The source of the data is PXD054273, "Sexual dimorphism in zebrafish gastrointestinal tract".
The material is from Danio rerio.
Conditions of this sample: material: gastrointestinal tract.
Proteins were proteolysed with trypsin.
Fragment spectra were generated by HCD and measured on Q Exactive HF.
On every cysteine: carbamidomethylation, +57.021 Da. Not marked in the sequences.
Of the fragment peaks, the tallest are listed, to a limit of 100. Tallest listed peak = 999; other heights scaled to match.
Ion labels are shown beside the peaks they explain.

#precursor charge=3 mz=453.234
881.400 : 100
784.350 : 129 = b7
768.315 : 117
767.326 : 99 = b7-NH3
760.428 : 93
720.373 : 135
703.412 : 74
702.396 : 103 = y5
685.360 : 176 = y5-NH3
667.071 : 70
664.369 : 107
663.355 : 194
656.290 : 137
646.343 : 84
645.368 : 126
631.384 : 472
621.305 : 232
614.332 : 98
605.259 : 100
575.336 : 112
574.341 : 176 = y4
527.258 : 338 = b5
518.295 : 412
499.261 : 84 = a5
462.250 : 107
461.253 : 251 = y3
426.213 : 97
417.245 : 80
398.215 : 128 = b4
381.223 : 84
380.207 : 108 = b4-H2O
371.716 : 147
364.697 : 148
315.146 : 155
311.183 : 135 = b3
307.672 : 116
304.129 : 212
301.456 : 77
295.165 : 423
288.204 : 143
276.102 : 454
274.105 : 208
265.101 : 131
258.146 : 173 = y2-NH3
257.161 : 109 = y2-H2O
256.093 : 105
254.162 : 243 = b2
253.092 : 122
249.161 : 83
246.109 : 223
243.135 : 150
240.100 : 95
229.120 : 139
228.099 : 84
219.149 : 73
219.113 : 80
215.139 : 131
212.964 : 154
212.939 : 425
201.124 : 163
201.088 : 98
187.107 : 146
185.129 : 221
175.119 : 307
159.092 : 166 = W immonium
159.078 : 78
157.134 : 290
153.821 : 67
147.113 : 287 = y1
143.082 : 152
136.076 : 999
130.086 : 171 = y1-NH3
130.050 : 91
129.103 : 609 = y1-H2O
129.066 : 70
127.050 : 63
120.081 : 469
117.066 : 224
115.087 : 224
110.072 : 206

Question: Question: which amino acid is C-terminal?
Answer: K (lysine).

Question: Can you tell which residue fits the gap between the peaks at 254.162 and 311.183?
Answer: Gap 57.021: glycine (G), residue mass 57.021.

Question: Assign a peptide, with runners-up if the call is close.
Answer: RPGSEEQLWQK, 99%

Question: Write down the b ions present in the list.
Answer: b2, b3, b4, b5 and b7.

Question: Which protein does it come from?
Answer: Zonadhesin, like isoform X1 (zanl, A0AC58FX22), residues 136 to 146.

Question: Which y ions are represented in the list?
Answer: y1, y3, y4 and y5.